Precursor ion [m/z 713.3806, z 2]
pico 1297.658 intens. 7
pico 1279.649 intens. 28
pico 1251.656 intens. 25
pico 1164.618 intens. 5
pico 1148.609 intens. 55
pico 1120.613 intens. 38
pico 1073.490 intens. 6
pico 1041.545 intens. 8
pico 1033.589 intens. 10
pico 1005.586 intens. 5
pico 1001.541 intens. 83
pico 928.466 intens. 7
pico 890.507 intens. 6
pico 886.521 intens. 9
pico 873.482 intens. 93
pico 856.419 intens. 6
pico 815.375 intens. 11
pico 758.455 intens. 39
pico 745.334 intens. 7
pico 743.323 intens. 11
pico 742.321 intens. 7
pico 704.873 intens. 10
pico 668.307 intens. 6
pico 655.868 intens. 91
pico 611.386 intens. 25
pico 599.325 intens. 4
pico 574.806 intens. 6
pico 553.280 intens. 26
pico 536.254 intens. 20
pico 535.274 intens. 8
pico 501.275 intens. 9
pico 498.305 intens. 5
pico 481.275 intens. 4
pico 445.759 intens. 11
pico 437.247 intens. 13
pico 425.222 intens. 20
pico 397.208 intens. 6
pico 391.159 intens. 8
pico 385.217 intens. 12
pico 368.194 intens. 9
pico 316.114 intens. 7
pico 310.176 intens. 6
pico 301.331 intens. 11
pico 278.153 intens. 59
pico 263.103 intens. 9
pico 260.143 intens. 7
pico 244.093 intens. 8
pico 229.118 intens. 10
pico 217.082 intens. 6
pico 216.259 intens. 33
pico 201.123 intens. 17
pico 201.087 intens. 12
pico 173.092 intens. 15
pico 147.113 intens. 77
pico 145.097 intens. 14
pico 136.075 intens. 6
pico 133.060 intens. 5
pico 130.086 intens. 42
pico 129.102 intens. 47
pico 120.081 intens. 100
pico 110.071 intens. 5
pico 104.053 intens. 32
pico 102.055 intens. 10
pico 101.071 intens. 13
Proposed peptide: DLRLLFDQFMK [99%]
Elemental formula: C66H104N16O17S | Intensity explained: 82% | Protein: Acyl-coenzyme A thioesterase THEM4 (Them4, Q3UUI3) | Protein positions: 47-57 | Stretches of unproven order: none
Matched peaks: 101.071: immonium Q; 104.053: immonium M; 120.081: immonium F; 129.102: y1-H2O; 130.086: y1-NH3; 147.113: y1; 201.123: a2; 229.118: b2; 244.093: DQ internal; 260.143: y2-H2O; 263.103: FD internal; 278.153: y2; 368.194: b3-NH3; 385.217: b3; 391.159: FDQ internal; 425.222: y3; 437.247: b7++; 481.275: b4-NH3; 498.305: b4; 501.275: b8++; 536.254: y4-NH3; 553.280: y4; 574.806: b9++; 599.325: y9++; 611.386: b5; 655.868: y10++; 668.307: y5; 704.873: precursor-NH3++; 758.455: b6; 815.375: y6; 873.482: b7; 928.466: y7; 1001.541: b8; 1041.545: y8; 1120.613: a9; 1148.609: b9; 1251.656: a10; 1279.649: b10

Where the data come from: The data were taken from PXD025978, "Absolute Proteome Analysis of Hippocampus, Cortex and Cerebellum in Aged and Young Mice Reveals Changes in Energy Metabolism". The sample analysed here came from Mus musculus. Recorded for this sample: strain: C57BL/10J; extract: SDS lysate, MED FASP LysC and trypsin digest. Cleavage enzyme: trypsin. Peptides were fragmented with HCD and the spectra were recorded on Q Exactive HF.